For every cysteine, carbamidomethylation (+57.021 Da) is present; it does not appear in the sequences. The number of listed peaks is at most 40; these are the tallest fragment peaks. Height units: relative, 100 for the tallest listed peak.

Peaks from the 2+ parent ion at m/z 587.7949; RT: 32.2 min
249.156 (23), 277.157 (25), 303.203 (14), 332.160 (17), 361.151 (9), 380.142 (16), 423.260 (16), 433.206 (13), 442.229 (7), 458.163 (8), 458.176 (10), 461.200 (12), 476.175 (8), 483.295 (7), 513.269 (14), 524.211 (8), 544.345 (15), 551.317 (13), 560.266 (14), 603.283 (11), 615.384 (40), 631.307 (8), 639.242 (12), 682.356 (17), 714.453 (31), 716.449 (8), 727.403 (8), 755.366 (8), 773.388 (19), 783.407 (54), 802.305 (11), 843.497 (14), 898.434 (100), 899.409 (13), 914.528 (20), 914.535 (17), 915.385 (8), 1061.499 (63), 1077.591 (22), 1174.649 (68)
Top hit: IYDTMQYIK
Probability correct: 0.99
Other candidates: n/a
Modifications: none
Chemical formula: C54H83N11O16S
Matched intensity: 41%
Backbone bonds with an ion: 7 of 8
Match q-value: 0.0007
Neutral mass: 1173.575 Da
Termini: one end was not made by the enzyme
Explained peaks: 249.156 is a2; 277.157 is b2; 361.151 is int. TMQ; 423.260 is y3; 551.317 is y4; 682.356 is y5; 783.407 is y6; 898.434 is y7; 915.385 is b7; 1061.499 is y8

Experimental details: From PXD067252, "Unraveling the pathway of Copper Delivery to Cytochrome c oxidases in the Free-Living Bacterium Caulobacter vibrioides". The specimen is from Caulobacter vibrioides NA1000. Conditions of this sample: strain: NA1000; material: whole cells. The protease here was trypsin. Mass spectrometer: timsTOF Pro.